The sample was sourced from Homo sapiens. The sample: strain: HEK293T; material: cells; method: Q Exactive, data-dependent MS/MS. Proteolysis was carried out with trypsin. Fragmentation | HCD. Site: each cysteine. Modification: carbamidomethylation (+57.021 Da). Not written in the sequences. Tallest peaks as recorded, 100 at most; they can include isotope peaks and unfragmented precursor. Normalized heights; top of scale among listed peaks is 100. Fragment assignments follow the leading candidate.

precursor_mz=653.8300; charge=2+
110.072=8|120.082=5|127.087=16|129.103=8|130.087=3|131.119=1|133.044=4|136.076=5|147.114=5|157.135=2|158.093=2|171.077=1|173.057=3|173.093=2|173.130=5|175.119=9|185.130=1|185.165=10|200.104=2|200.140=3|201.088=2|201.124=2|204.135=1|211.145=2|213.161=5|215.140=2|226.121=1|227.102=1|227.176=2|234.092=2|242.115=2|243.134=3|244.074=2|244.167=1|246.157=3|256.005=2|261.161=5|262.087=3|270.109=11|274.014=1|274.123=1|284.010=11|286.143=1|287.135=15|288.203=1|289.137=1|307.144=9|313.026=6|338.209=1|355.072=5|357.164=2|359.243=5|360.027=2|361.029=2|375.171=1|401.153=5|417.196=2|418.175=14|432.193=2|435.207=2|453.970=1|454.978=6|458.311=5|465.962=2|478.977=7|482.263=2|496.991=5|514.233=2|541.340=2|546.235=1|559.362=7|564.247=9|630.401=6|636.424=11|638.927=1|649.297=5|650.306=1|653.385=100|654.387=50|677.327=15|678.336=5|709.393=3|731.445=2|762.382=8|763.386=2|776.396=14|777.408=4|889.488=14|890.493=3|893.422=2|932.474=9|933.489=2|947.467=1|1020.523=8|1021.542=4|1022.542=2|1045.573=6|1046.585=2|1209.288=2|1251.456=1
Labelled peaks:
147.114 y1
307.144 y2
435.207 y3
564.247 y4
677.327 y5
776.396 y6
889.488 y7
1020.523 y8
287.135 b2
418.175 b3
129.103 y1-18
130.087 y1-17
546.235 y4-18
270.109 b2-17
401.153 b3-17
514.233 b4-17
133.044 Imm-C(cam)
678.336 y5 13C
890.493 y7 13C
Ranking:
1) [+43.0058]-DKMLVIEQCK - firm
PTMs: carbamylation on the N-terminus
Chemical formula: C54H95N15O18S2
Explained intensity: 26%
Protein match: T-complex protein 1 subunit epsilon (CCT5, P48643)
Residues: 369-378
Taxon: Homo sapiens
Neutral mass: 1305.645 Da
Stretches of unproven order: D1-K2